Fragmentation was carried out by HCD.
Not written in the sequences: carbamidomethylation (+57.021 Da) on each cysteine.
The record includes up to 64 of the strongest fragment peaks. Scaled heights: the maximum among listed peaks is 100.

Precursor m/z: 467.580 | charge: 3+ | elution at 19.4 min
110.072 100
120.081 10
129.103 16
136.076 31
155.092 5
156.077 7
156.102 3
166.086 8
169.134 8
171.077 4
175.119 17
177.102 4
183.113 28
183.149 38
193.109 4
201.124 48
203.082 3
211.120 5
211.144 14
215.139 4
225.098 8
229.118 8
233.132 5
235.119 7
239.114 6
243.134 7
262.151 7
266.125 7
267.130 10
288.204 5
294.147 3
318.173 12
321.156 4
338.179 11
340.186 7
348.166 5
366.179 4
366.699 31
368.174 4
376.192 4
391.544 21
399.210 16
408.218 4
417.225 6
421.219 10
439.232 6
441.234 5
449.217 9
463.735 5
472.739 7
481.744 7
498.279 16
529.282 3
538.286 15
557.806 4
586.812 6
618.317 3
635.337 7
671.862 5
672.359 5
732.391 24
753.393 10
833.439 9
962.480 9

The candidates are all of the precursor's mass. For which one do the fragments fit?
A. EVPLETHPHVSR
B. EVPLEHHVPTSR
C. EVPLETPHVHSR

Answer: C
Matched b and y ions: 12 for A, 9 for B and 15 for C.

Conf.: 0.99
Matched peaks: 110.072 is Imm-H | 201.124 is a(2) | 183.149 is PL-CO internal | 366.699 is y(6)++ | 732.391 is y(6) | 391.544 is y(10)+++ | 175.119 is y(1) | 399.210 is y(3) | 498.279 is y(4) | 538.286 is y(9)++ | 211.144 is PL internal | 318.173 is y(5)++ | 962.480 is y(8) | 833.439 is y(7) | 225.098 is HS internal | 229.118 is b(2) | 243.134 is LE internal | 481.744 is y(8)++ | 635.337 is y(5) | 472.739 is y(8)-H2O++ | 262.151 is y(2) | 235.119 is PH internal | 340.186 is PLE internal | 417.225 is y(7)++ | 586.812 is y(10)++ | 441.234 is PLET internal | 215.139 is LE-CO internal | 408.218 is y(7)-H2O++ | 529.282 is y(9)-H2O++ | 618.317 is y(5)-NH3